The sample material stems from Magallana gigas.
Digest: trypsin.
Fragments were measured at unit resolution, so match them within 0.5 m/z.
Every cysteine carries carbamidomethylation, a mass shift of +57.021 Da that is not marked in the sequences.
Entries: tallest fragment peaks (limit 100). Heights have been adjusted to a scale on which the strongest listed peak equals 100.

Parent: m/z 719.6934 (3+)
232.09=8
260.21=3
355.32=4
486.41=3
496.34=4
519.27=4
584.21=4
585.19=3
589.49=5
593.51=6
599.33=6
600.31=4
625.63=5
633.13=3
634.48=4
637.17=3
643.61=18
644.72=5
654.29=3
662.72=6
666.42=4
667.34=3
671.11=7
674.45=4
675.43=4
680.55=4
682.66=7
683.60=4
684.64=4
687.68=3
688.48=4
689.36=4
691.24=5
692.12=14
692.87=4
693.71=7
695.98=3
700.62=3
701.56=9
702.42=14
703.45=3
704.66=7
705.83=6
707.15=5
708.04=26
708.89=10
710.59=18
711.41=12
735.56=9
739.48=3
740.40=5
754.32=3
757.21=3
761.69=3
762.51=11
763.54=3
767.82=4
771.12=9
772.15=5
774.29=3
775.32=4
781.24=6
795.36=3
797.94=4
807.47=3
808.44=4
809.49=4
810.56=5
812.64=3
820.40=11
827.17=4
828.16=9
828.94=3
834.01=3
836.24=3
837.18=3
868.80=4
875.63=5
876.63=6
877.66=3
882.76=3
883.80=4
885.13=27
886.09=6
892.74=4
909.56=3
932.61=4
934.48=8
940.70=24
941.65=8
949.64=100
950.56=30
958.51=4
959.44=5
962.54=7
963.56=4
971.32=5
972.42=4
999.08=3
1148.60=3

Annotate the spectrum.
| m/z | ion |
|---|---|
| 762.51 | y6 |
| 875.63 | y7 |
| 962.54 | y8 |
| 1148.60 | y10 |
| 643.61 | y11^2 |
| 692.12 | y12^2 |
| 735.56 | y13^2 |
| 828.16 | y15^2 |
| 885.13 | y16^2 |
| 949.64 | y17^2 |
| 260.21 | b2 |
| 775.32 | b7 |
| 940.70 | y17-H2O^2 |
| 771.12 | y14^2 or b14-H2O^2 |
| 763.54 | y6+i |
| 963.56 | y8+i |

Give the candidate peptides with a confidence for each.
* CVENNASPHSVSIYLIEPK [near certain]